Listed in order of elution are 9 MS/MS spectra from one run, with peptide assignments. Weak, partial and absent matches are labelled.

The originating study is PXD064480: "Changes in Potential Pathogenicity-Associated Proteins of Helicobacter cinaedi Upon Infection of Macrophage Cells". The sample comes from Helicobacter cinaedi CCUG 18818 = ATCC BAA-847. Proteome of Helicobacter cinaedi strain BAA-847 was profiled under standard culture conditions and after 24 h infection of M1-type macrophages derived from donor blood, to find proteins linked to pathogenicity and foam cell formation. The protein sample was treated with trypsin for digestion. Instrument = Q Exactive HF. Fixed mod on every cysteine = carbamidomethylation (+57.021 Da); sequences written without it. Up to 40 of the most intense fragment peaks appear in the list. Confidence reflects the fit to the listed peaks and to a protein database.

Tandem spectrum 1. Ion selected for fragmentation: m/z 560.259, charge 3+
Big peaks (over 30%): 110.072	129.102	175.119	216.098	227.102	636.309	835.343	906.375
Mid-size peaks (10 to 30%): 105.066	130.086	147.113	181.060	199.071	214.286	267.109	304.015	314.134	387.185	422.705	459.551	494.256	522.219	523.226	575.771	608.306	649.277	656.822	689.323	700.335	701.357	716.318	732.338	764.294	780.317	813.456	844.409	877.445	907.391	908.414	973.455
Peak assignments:
- y1, 175.12
- b2-NH3, 199.07
- b2, 216.10
- y11^3+, 459.55
- y9^2+, 575.77
- y12-CH4SO^2+, 700.34
- y6-CH4SO, 716.32
- y12^2+, 732.34
- y6, 780.32
- y7-CH4SO, 844.41
- y7, 908.41
- y8-CH4SO, 973.46
Sequence: SQSPEIEKDDM[Oxidation]IDR (good)

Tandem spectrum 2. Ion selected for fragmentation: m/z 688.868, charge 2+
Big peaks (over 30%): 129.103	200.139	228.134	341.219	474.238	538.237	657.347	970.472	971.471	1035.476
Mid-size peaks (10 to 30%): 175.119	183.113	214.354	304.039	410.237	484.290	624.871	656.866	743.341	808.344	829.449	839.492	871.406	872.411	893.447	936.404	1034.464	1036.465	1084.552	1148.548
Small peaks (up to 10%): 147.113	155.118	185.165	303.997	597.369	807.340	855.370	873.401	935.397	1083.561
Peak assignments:
- y1-H2O, 129.10
- y1, 147.11
- b2-NH3, 183.11
- b2, 200.14
- y4-CH4SO, 474.24
- b5, 484.29
- y4, 538.24
- b6, 597.37
- p-CH4SO^2+, 656.87
- y7-CH4SO, 829.45
- b8, 839.49
- y7, 893.45
Sequence: KANAVLLEPM[Oxidation]M[Oxidation]K (good)
Apparently also in the isolation window: NLIVQNQM[Oxidation]QDR [z=2] - y1 175.12, b2 228.13, b3 341.22, y6 807.34, y7 935.40, y8 1034.46

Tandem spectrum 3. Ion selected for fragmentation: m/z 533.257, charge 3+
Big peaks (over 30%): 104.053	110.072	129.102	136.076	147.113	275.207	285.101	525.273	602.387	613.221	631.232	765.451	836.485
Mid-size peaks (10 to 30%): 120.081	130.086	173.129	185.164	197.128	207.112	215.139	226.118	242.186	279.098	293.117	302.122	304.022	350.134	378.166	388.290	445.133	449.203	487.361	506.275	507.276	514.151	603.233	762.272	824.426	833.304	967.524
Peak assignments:
- Imm-M, 104.05
- Imm-H, 110.07
- y1-H2O, 129.10
- y1-NH3, 130.09
- Imm-Y, 136.08
- y1, 147.11
- internal IK, 242.19
- y2, 275.21
- internal YD, 279.10
- b2, 285.10
- internal AYD, 350.13
- internal YDV, 378.17
- y3, 388.29
- b3, 445.13
- internal AYDV, 449.20
- y4, 487.36
- b4-H2O, 514.15
- y5, 602.39
- a5, 603.23
- b5-H2O, 613.22
- b5, 631.23
- b6, 762.27
- y6, 765.45
- b7, 833.30
- y7, 836.49
- y8, 967.52
Sequence: M[Oxidation]HCSVMAYDVIKK (firm)

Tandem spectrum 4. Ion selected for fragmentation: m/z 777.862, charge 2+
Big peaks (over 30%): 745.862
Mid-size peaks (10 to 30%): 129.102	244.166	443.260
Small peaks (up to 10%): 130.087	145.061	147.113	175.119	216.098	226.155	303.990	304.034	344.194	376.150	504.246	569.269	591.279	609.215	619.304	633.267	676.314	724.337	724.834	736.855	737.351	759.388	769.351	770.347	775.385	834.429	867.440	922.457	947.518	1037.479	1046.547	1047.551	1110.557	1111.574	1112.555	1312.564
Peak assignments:
- y1, 175.12
- b5-CH4SO, 569.27
- y6, 619.30
- b5, 633.27
- y7, 676.31
- p-CH4SO^2+, 745.86
- p-NH3^2+, 769.35
- y8, 775.39
- y9, 922.46
- y10, 1037.48
Sequence: VM[Oxidation]RDDFVGAAGMNR (good)
Apparently also in the isolation window: SGADDYISKPYDPK [z=2] - b2 145.06, y1 147.11, b3 216.10, y2 244.17, b6 609.22, y8 947.52, b12 1312.56

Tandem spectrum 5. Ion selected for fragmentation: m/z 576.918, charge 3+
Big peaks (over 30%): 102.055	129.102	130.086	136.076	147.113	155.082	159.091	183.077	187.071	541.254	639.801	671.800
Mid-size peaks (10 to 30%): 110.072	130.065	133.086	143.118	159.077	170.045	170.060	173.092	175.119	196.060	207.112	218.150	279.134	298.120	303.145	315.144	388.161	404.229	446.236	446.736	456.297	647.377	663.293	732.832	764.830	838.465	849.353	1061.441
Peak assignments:
- a1, 102.06
- y1-H2O, 129.10
- y1-NH3, 130.09
- Imm-Y, 136.08
- y1, 147.11
- internal GE-CO, 159.08
- Imm-W, 159.09
- a2, 173.09
- b2-H2O, 183.08
- internal GE, 187.07
- y2, 218.15
- y3, 404.23
- y10-CH4SO^2+, 639.80
- y10^2+, 671.80
- y12-CH4SO^2+, 732.83
- y12^2+, 764.83
Sequence: EAGEYRPMDM[Oxidation]EWAK (tentative) / EAGEYRPM[Oxidation]DMEWAK (speculative)
The site of the modification is ambiguous.

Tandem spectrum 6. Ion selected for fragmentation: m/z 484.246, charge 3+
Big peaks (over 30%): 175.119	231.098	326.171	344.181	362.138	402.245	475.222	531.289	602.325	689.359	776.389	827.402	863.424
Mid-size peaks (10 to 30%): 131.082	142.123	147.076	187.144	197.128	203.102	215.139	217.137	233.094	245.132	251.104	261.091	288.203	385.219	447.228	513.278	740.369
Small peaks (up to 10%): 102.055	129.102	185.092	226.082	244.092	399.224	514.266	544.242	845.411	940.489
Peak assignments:
- Imm-E, 102.06
- y1, 175.12
- a2, 187.14
- b2-H2O, 197.13
- internal TE-CO, 203.10
- b2, 215.14
- internal MI-CO, 217.14
- internal EN-H2O, 226.08
- internal TE, 231.10
- internal EM-CO, 233.09
- internal EN, 244.09
- internal MI, 245.13
- internal EM, 261.09
- y2, 288.20
- b3-H2O, 326.17
- b3, 344.18
- internal TEM, 362.14
- y3-NH3, 385.22
- y3, 402.25
- a4, 447.23
- b4, 475.22
- y4-H2O, 513.28
- y4-NH3, 514.27
- y4, 531.29
- y5, 602.33
- y6, 689.36
- y7, 776.39
- y8-H2O, 845.41
- y8, 863.42
Sequence: ITEMISSSAENIR (firm)

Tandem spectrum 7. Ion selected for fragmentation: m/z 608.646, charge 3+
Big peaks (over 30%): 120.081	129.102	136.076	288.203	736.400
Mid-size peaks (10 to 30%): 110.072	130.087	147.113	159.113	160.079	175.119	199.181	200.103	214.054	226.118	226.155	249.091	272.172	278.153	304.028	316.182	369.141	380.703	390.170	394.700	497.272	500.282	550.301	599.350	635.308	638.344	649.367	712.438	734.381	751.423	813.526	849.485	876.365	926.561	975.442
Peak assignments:
- Imm-F, 120.08
- y1, 175.12
- internal PK, 226.16
- b2, 249.09
- y2, 288.20
- y5-H2O^2+, 316.18
- internal PKGDV, 497.27
- y4, 550.30
- y5, 649.37
- y6, 736.40
- y7, 849.49
- b8, 876.37
- b9, 975.44
Sequence: TM[Oxidation]ETPKGDVISVFDLR (firm)

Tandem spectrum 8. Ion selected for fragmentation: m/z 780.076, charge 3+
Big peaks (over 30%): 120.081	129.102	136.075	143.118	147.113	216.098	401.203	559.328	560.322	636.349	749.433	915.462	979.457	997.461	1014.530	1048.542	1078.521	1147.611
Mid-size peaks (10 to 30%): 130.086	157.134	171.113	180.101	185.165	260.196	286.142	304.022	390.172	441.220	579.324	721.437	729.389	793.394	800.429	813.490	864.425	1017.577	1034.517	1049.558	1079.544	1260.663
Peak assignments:
- y1-H2O, 129.10
- y1-NH3, 130.09
- a2, 143.12
- y1, 147.11
- b2, 171.11
- internal TN, 216.10
- y2, 260.20
- internal VDA, 286.14
- y5, 559.33
- b6, 636.35
- a7, 721.44
- b14-NH3^2+, 729.39
- b7, 749.43
- y7, 793.39
- y8-CH4SO, 800.43
- y8, 864.43
- y9-CH4SO, 915.46
- y9, 979.46
- y10-CH4SO, 1014.53
- b10, 1048.54
- y10, 1078.52
- b11, 1147.61
Sequence: GITNLHIPSDVIVDASM[Oxidation]PAMLK (firm)

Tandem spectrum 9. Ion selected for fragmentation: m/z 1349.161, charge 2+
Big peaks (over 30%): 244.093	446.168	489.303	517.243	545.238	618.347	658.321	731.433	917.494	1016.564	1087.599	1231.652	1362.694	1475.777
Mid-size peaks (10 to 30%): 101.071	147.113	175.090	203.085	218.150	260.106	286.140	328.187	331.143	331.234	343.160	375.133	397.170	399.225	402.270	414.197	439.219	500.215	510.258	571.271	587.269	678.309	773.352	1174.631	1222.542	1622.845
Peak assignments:
- Imm-Q, 101.07
- y1, 147.11
- a2, 175.09
- b2, 203.09
- y2, 218.15
- internal QD, 244.09
- internal MQ, 260.11
- internal VGE, 286.14
- internal DVL, 328.19
- b3, 331.14
- y3, 331.23
- internal QDV, 343.16
- internal MQD, 375.13
- internal VGEL, 399.23
- y4, 402.27
- b4, 446.17
- y5, 489.30
- a5, 517.24
- b5, 545.24
- y6, 618.35
- b6, 658.32
- y7, 731.43
- b7, 773.35
- y9, 917.49
- y10, 1016.56
- y11, 1087.60
- y12, 1174.63
- b11, 1222.54
- y13, 1231.65
- y14, 1362.69
- y15, 1475.78
- y16, 1622.85
Sequence: AMQDVLDSSQFIMGSAVGELESALAK (firm)